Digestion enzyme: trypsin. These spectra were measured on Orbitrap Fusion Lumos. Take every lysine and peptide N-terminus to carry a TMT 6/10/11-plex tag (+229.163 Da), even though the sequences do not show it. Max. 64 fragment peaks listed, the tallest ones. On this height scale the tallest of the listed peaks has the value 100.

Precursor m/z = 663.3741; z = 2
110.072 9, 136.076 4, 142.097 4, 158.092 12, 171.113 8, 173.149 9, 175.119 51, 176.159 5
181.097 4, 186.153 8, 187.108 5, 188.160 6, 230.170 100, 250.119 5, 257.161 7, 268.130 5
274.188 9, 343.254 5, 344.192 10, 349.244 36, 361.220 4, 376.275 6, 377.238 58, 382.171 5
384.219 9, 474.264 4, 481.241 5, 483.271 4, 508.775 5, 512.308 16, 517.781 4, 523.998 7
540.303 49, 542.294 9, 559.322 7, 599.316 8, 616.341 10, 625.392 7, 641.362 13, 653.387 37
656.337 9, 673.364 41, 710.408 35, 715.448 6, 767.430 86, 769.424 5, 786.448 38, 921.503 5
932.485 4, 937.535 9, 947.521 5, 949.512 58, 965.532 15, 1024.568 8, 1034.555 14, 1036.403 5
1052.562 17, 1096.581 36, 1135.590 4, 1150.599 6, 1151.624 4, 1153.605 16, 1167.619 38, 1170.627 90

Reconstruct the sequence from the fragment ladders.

The precursor is at m/z 663.3741, its charge is 2+, and its neutral mass is 1324.734 Da.

For the y series, read from the C-terminus and start from water plus a proton (19.018):
y1 175.119: +156.101 = R
y2 274.188: +99.069 = V
y3 361.220: +87.032 = S
y5 559.322: +198.102 = perhaps P + T (order unknown)
y6 616.341: +57.019 = G
y7 673.364: +57.023 = G
y8 786.448: +113.084 = L/I
y9 949.512: +163.064 = Y
Last y ion to whole peptide (MH+): 376.23 = F with the terminal +229.16

Start at 1.007 (a proton) and follow the b series from the N-terminus:
b1 377.238: +376.231 = F with the terminal +229.16
b2 540.303: +163.065 = Y
b3 653.387: +113.084 = L/I
b4 710.408: +57.021 = G
b5 767.430: +57.022 = G
b7 965.532: +198.102 = perhaps P + T (order unknown)
b8 1052.562: +87.030 = S
b9 1151.624: +99.062 = V
The gap from the last b ion to the whole peptide (MH+, less water) is 156.11, which corresponds to R

These singly charged ions give only part of the sequence: FYLGG[198.102 Da]SVR. Each L may be isoleucine.

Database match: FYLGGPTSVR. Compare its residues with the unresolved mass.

- PT: calculated 198.100, observed 198.102
Whole peptide: calculated 1324.734 Da, measured 1324.734.

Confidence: secure, 99%
Annotated peaks: 136.076 imm(Y), 158.092 y1-NH3, 171.113 int LG, 175.119 y1, 187.108 int SV, 230.170 tag ion, 257.161 y2-NH3, 274.188 y2, 344.192 y3-NH3, 349.244 a1, 361.220 y3, 377.238 b1, 512.308 a2, 540.303 b2, 542.294 y5-NH3, 559.322 y5, 599.316 y6-NH3, 616.341 y6, 625.392 a3, 653.387 b3, 656.337 y7-NH3, 673.364 y7, 710.408 b4, 767.430 b5, 769.424 y8-NH3, 786.448 y8, 932.485 y9-NH3, 937.535 a7, 947.521 b7-H2O, 949.512 y9, 965.532 b7, 1024.568 a8, 1034.555 b8-H2O, 1052.562 b8, 1151.624 b9